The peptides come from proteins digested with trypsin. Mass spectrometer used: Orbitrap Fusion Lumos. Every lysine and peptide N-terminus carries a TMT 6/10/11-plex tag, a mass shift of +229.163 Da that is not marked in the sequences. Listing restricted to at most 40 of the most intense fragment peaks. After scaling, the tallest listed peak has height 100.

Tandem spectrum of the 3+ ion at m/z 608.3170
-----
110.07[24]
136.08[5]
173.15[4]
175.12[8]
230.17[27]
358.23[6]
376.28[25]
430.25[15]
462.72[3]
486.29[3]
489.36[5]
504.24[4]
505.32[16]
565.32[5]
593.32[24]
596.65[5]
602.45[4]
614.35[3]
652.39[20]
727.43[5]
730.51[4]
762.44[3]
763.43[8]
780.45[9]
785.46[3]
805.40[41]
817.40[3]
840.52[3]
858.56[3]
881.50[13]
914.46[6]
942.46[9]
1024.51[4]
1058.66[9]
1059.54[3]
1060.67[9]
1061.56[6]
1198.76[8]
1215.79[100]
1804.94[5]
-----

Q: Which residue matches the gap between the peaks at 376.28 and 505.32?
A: Measured gap 129.04 versus residue mass 129.04: a match to glutamate (E).

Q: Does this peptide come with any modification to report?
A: No, nothing to report.

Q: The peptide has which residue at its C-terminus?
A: Lysine, written K.

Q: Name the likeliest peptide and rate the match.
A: EAYPDHTQFEK
Estimated confidence: secure, 99%
Alternatives: -

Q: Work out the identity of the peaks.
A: 110.07 is Imm-H, 136.08 is Imm-Y, 230.17 is intact tag, 376.28 is y1, 430.25 is b2, 462.72 is b6-H2O 2+, 505.32 is y2, 565.32 is a3, 593.32 is b3, 652.39 is y3, 762.44 is y4-H2O, 763.43 is y4-NH3, 780.45 is y4, 805.40 is b5, 881.50 is y5, 914.46 is a6, 942.46 is b6

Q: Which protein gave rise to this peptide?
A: Thymocyte nuclear protein 1 (A0A8C0T0J2), residues 136 to 146; number of other genes with the same peptide: 4.